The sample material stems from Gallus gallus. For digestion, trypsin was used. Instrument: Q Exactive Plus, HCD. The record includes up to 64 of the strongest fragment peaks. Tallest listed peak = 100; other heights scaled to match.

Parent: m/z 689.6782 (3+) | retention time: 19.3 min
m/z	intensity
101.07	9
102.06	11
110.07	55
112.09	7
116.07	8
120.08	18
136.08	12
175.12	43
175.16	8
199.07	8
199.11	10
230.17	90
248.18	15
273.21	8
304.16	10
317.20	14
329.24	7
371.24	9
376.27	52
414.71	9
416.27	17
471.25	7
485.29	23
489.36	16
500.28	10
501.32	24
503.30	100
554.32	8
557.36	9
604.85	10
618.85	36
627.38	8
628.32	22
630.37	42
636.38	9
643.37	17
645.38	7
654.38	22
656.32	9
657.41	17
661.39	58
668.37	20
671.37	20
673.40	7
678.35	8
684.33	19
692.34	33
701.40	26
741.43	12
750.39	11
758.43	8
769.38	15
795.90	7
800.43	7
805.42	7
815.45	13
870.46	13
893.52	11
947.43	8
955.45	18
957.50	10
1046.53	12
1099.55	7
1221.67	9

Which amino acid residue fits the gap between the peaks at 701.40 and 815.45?
The gap amounts to 114.05; the matching residue is asparagine (N) at residue mass 114.04.

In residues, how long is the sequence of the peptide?
17 residues in total.

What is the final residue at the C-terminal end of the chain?
It is arginine (R).

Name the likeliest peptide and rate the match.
{"[+229.1629]-SALEANSGSSELQEIM[+15.9949]R": "secure"}

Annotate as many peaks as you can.
230.17: tag ion
175.12: y1+
630.37: b4+
692.34: y5+
701.40: b5+
501.32: b3+
317.20: b1+
815.45: b6+
1046.53: b9+
741.43: y6-CH4SO+
102.06: E immonium
500.28: y4-CH4SO+
957.50: y8-CH4SO+
101.07: Q immonium
371.24: y3-CH4SO+
805.42: y6+
112.09: R-NH3 immonium

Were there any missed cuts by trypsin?
None.

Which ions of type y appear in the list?
y1, y5 and y6.

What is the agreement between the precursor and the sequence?
Calc. m/z 689.6790, error -1.2 ppm.